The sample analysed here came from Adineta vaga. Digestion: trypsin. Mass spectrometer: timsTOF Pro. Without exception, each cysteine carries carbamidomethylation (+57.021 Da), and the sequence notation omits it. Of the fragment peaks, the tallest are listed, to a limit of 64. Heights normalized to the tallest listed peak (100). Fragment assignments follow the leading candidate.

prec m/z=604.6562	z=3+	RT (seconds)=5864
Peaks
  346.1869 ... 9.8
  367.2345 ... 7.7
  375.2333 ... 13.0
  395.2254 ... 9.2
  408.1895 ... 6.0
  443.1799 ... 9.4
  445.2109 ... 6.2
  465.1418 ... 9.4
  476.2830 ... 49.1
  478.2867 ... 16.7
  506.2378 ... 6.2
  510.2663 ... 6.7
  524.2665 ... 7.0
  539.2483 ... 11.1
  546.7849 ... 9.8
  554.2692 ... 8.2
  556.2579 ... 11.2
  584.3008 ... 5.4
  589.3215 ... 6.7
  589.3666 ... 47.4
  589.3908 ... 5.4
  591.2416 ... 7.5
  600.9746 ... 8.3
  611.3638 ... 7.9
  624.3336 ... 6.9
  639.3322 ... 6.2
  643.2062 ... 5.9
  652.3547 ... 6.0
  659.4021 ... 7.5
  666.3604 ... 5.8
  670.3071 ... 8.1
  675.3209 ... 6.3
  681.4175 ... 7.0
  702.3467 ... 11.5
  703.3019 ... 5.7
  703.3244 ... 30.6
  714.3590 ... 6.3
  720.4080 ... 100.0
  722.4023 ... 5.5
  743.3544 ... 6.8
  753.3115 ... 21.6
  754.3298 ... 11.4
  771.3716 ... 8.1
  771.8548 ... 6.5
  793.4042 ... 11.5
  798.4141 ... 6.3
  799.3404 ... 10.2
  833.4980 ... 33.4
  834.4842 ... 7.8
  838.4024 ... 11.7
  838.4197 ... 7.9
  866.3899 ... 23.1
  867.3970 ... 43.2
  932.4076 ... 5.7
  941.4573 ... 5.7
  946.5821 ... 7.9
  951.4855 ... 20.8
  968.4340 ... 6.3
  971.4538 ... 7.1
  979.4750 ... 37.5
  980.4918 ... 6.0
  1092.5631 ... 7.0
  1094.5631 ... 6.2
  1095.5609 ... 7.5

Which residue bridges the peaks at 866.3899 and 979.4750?
The match is leucine or isoleucine (L/I): gap 113.0851, residue mass 113.0841.

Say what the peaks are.
- y3 +LSR, 375.2333
- y4 +T, 476.2830
- y5 +L, 589.3666
- y6 +M, 720.4080
- y7 +I, 833.4980
- y8 +L, 946.5821
- b5, 556.2579
- b6 +F, 703.3244
- b7 +Y, 866.3899
- b8 +L, 979.4750
- b9 +I, 1092.5631
- a7, 838.4024
- a8, 951.4855
- int PTED, 443.1799
- int DFYL, 539.2483
- int PTEDFY, 753.3115

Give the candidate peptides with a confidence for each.
- LPTEDFYLIMLTLSR - 0.99

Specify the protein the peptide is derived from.
Gluconokinase (BJG266_LOCUS647, A0A813MNJ1, Adineta steineri), residues 104 to 118; the same sequence is also encoded elsewhere (other genes: 1).